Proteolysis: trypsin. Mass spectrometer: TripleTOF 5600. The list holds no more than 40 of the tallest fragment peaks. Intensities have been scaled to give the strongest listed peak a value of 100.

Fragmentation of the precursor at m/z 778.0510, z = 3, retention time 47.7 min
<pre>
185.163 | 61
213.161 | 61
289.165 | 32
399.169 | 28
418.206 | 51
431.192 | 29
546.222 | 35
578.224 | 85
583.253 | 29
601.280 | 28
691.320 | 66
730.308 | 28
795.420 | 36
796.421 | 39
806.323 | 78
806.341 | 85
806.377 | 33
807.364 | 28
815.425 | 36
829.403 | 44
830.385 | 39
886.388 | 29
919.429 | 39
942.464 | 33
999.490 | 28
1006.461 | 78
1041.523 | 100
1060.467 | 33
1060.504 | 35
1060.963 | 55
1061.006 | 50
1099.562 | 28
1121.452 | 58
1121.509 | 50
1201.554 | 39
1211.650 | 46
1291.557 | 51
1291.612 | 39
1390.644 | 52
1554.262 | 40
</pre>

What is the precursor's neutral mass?
Multiplying (m/z − 1.00728) by 3 gives a neutral mass of 2331.131 Da.

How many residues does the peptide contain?
The peptide is 21 residues long.

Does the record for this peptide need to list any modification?
Yes, report carbamidomethylation on C17.

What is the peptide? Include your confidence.
IVPSPDWFVGIDSLDLC(+57.02)EGGR (firm)

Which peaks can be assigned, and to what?
185.163	a2
213.161	b2
289.165	y3
399.169	internal PDW
418.206	y4
578.224	y5
583.253	internal PSPDW
691.320	y6
806.341	y7
919.429	y8
942.464	b8
1006.461	y9
1041.523	b9
1060.504	y19(2+)
1061.006	y19(2+) isotope
1121.509	y10
1211.650	b11
1291.612	y12
1390.644	y13

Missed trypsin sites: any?
The peptide contains none.